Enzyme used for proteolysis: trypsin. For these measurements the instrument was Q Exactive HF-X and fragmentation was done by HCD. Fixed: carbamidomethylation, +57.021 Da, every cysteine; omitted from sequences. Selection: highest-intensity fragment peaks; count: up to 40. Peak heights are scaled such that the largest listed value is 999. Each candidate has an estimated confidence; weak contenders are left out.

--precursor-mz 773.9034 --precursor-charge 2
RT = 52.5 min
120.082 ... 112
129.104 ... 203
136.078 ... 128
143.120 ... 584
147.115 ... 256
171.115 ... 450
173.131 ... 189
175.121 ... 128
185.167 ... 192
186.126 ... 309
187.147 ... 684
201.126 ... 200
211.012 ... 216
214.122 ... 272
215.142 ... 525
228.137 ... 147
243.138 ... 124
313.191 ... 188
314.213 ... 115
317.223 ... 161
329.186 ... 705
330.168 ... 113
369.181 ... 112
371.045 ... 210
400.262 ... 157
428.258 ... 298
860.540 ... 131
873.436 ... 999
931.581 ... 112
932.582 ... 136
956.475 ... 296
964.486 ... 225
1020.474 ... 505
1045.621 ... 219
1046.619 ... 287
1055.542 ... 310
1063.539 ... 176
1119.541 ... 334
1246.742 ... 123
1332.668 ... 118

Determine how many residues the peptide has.
Number of residues: 13.

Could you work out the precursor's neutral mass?
Take the m/z, subtract 1.00728, multiply what remains by 2, and you get 1545.792 Da.

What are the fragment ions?
- 175.121: y1 +R
- 873.436: y7
- 1020.474: y8 +M[+15.9949]
- 1119.541: y9 +V
- 1332.668: y11 +NV
- 215.142: b2 +TI
- 329.186: b3 +N
- 428.258: b4 +V
- 956.475: y8-CH4SO
- 1055.542: y9-CH4SO
- 1063.539: b9-H2O
- 187.147: a2
- 400.262: a4
- 186.126: int NV-CO
- 214.122: int NV
- 228.137: int IN
- 313.191: int NVV
- 120.082: imm F
- 136.078: imm Y

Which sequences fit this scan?
TINVVM[+15.9949]PYFGYAR
Assignment confidence: 0.99

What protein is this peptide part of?
Putative ribose-phosphate pyrophosphokinase (prs, A0AAW9K5U8, Carnobacterium maltaromaticum), residues 90 to 102.

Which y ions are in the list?
y1, y7, y8, y9 and y11.

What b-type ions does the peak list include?
b2, b3 and b4.

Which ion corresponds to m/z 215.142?
The ion observed at m/z 215.142 is b2. It represents the first 2 residues (TI), charge 1+.